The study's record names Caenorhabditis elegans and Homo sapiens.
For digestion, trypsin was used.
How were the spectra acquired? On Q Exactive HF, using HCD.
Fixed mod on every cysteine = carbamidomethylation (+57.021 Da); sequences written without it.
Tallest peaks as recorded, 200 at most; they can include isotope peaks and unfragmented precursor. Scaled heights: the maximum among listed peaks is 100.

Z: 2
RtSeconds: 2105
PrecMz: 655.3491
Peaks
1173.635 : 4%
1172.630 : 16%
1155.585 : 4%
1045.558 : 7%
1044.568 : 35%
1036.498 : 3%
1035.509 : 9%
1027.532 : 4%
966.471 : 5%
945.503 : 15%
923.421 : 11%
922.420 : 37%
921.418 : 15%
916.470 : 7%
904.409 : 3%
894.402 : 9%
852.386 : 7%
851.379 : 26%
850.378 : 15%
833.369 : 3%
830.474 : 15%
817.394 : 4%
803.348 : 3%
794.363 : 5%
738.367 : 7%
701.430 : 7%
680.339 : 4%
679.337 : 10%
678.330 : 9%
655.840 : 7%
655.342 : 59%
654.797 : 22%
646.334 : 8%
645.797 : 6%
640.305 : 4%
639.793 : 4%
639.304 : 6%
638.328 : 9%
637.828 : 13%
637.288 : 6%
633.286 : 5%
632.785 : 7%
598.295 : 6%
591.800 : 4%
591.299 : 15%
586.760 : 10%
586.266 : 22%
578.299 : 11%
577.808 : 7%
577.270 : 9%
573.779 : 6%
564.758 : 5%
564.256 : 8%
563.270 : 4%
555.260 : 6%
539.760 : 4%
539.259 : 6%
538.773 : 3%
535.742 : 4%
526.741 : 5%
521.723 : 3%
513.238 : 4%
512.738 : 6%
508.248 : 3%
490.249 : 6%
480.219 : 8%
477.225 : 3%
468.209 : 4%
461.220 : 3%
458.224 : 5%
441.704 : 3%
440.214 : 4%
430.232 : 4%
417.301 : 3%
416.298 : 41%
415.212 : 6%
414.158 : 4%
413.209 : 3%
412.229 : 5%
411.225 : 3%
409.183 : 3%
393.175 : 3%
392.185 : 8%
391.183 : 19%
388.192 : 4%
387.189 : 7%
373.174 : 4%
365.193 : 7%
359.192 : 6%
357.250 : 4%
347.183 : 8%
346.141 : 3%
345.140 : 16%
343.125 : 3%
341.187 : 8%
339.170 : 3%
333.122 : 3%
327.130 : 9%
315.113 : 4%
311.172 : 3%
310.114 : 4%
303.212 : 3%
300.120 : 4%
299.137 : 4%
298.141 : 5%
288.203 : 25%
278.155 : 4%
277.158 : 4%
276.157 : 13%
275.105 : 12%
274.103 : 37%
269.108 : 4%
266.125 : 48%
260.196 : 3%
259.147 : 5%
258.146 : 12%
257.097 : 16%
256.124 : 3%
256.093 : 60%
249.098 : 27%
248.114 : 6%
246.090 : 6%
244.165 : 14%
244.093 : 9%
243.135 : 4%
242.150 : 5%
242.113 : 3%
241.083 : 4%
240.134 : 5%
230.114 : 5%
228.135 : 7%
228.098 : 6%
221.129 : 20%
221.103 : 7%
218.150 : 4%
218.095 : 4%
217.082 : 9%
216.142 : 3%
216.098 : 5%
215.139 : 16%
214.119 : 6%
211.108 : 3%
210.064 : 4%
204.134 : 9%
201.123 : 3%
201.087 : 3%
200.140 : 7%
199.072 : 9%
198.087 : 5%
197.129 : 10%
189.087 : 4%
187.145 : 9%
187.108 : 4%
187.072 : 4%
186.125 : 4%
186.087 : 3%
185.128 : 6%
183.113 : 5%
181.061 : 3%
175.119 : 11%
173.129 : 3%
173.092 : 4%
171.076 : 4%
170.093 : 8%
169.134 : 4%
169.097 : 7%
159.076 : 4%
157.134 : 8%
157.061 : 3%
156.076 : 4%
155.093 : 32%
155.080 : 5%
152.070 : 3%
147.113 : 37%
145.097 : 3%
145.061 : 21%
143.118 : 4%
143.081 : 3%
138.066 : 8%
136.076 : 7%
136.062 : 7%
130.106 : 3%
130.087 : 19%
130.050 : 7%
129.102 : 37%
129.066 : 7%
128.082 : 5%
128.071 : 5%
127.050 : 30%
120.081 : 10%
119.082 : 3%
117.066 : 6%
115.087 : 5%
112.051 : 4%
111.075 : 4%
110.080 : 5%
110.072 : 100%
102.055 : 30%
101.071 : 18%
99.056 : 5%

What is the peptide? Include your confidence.
HQVDEGLDLRK [0.99]

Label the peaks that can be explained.
101.071 (immonium Q), 102.055 (immonium E), 110.072 (immonium H), 111.075 (immonium H iso1), 129.102 (y1-H2O), 130.087 (y1-NH3), 130.106 (y1-H2O iso1), 147.113 (y1), 248.114 (b2-H2O), 249.098 (b2-NH3), 266.125 (b2), 303.212 (y2), 347.183 (b3-H2O), 365.193 (b3), 416.298 (y3), 417.301 (y3 iso1), 480.219 (b4), 573.779 (b10-NH3^2+), 577.808 (y10-H2O^2+), 578.299 (y10-NH3^2+), 701.430 (y6), 830.474 (y7), 894.402 (b8), 945.503 (y8), 1044.568 (y9), 1172.630 (y10), 1173.635 (y10 iso1)
Looks chimeric with: GSEIAGDTSVDEK (2+), giving 145.061 (b2), 274.103 (b3), 276.157 (y2), 387.189 (b4), 391.183 (y3), 458.224 (b5), 490.249 (y4), 678.330 (y6), 850.378 (y8), 921.418 (y9)